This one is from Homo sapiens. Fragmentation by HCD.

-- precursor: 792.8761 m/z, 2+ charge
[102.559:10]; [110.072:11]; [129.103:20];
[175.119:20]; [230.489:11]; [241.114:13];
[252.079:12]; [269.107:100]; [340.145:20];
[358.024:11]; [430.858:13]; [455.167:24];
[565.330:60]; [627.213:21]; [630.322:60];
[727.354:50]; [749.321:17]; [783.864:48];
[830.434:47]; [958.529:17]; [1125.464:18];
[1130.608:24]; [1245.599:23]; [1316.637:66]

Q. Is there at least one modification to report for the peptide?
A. No, none.

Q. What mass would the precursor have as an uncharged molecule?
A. From (m/z − 1.00728) × 2 we get 1583.738 Da.

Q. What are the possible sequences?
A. {"MHADGDKSLPQTER": "99%"}

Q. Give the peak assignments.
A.
| m/z | ion |
|---|---|
| 110.072 | imm(H) |
| 175.119 | y1 |
| 241.114 | a2 |
| 269.107 | b2 |
| 340.145 | b3 |
| 455.167 | b4 |
| 627.213 | b6 |
| 630.322 | y5 |
| 727.354 | y13 2+ |
| 783.864 | parent-H2O 2+ |
| 830.434 | y7 |
| 958.529 | y8 |
| 1245.599 | y11 |
| 1316.637 | y12 |

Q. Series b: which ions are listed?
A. b2, b3, b4 and b6.

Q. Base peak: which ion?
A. mz=269.107; ion=b2; description=the first 2 residues (MH), charge 1+

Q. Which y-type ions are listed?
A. y1, y5, y7, y8, y11, y12 and y13.